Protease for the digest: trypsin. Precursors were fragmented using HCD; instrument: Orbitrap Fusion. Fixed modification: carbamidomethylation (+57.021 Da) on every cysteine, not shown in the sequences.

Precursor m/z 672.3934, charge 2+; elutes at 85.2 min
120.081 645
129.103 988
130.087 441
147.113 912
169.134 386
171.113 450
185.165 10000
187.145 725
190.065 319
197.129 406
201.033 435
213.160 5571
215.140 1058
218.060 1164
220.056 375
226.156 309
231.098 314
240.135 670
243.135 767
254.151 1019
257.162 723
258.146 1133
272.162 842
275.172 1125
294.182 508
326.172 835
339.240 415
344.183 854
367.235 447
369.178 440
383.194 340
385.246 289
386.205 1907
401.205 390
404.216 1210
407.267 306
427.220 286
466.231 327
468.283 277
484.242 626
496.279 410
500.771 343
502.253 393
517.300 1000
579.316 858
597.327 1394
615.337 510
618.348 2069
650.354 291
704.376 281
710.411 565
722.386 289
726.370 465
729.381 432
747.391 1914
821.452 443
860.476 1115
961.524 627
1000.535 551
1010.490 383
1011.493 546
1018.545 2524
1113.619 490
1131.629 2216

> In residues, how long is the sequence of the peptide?
The peptide has 12 residues.

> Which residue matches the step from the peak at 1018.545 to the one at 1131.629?
The difference is 113.084, which corresponds to leucine or isoleucine (L/I), residue mass 113.084.

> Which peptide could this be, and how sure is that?
IVLGTLETIEQK
Certainty: secure

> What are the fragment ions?
185.17 = a2+, 213.16 = b2+, 1018.55 = y9+, 1131.63 = y10+, 618.35 = y5+, 747.39 = y6+, 386.21 = y3-H2O+, 404.22 = y3+, 258.15 = y2-NH3+, 275.17 = y2+, 860.48 = y7+, 215.14 = int. TL, 254.15 = int. LGT-H2O, 517.30 = y4+, 129.10 = y1-H2O+, 147.11 = y1+, 344.18 = int. TLE, 272.16 = int. LGT, 326.17 = int. TLE-H2O, 243.14 = int. LE, 187.15 = int. TL-CO, 257.16 = y2-H2O+, 961.52 = y8+, 1000.54 = y9-H2O+, 1113.62 = y10-H2O+, 171.11 = int. LG, 130.09 = y1-NH3+, 729.38 = y6-H2O+, 197.13 = int. TL-H2O, 401.21 = int. GTLE, 500.77 = y9-H2O++, 231.10 = int. ET, 385.25 = int. LGTL

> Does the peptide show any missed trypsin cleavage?
Zero.